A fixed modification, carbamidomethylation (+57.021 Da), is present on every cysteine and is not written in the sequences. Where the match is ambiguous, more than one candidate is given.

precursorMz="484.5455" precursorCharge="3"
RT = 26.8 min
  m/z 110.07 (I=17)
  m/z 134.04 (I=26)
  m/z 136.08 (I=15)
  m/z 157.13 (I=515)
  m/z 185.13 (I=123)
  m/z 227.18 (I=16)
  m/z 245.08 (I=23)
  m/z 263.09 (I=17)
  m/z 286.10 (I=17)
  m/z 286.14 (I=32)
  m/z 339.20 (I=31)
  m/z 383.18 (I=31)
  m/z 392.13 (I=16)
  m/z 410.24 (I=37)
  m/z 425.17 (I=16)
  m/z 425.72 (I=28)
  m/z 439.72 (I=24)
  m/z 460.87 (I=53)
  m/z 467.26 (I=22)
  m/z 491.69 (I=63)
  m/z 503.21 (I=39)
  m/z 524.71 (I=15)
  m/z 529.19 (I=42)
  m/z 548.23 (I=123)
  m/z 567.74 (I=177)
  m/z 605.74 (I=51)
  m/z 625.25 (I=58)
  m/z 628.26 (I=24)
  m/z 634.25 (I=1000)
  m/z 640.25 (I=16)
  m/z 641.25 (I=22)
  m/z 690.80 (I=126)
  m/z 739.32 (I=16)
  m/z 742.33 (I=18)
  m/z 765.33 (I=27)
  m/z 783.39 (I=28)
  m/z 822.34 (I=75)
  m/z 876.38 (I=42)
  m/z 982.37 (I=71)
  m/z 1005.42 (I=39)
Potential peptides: {"ALGDICGHVHEED": 0.99}
Modifications: only the fixed ones; Precursor mass error: -0.0 ppm; Share of listed intensity explained: 78%; Bond coverage: 11 of 12; Precursor neutral mass: 1450.615 Da; Order taken from the database: G7-H8
Ions assigned: 134.04: y1, 263.09: y2, 392.13: y3, 529.19: y4, 628.26: y5, 822.34: y7, 982.37: y8, 491.69: y8^2, 548.23: y9^2, 605.74: y10^2, 634.25: y11^2, 690.80: y12^2, 460.87: y12^3, 185.13: b2, 245.08: y2-H2O, 625.25: y11-H2O^2, 157.13: a2, 286.14: int LGD, 110.07: H immonium

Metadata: Experimental condition: run type: standard. Precursors were fragmented using HCD. The peptides are synthetic standards.